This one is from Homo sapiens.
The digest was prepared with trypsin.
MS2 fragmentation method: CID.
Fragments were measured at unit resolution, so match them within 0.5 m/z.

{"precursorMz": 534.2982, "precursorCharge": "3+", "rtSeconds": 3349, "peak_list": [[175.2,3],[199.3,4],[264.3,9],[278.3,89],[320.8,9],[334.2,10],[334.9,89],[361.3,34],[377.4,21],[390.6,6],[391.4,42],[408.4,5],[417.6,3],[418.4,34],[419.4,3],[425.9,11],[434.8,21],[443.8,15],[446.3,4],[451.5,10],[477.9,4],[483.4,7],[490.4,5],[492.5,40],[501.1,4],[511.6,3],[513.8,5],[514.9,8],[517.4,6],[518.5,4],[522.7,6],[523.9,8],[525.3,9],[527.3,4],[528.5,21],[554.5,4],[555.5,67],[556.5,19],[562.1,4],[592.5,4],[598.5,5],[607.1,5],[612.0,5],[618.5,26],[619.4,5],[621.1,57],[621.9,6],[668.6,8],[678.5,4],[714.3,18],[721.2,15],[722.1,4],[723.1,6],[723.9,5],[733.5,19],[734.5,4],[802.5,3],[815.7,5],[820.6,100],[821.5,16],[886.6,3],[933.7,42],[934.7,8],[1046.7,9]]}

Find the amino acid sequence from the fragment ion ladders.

Precursor neutral mass is 1599.873 Da (m/z 534.2982, charge state 3+).

Take water plus a proton (19.018) as the start and read the y series from the C-terminus:
y1 175.2: +156.2 = R
y2 361.3: +186.1 = W
y3 490.4: +129.1 = E
y4 618.5: +128.1 = Q
y5 733.5: +115.0 = D
y6 820.6: +87.1 = S
y7 933.7: +113.1 = L/I
y8 1046.7: +113.0 = L/I
Spacing between the final y ion and MH+: 554.2 = possibly H + L/I, or S + Y, after taking off the terminal +304.21 (order not shown)

b series (read from the N-terminus; start 1.007, a proton):
b1 418.4: +417.4 = L/I with the terminal +304.21
b2 555.5: +137.1 = H
b3 668.6: +113.1 = L/I

The sequence assigned to this spectrum is (+304.21)-IHLLSDQEWR, and its computed mass is 1599.869 Da. Note that the steps do not separate L from I.

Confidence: firm, 99%
Matched peaks:
mz,ion
175.2,y(1) +R
361.3,y(2) +W
490.4,y(3) +E
618.5,y(4) +Q
733.5,y(5) +D
820.6,y(6) +S
933.7,y(7) +L
1046.7,y(8) +L
523.9,y(8)^2+
592.5,y(9)^2+ +H
418.4,b(1) +(+304.21)-I
555.5,b(2) +H
278.3,b(2)^2+
668.6,b(3) +L
334.9,b(3)^2+
391.4,b(4)^2+ +L
434.8,b(5)^2+ +S
492.5,b(6)^2+ +D
621.1,b(8)^2+ +QE
714.3,b(9)^2+ +W
802.5,y(6)-H2O
514.9,y(8)-H2O^2+
425.9,b(5)-H2O^2+
483.4,b(6)-H2O^2+
528.5,parent-H2O^3+
419.4,b(1) isotope
619.4,y(4) isotope
734.5,y(5) isotope
821.5,y(6) isotope
934.7,y(7) isotope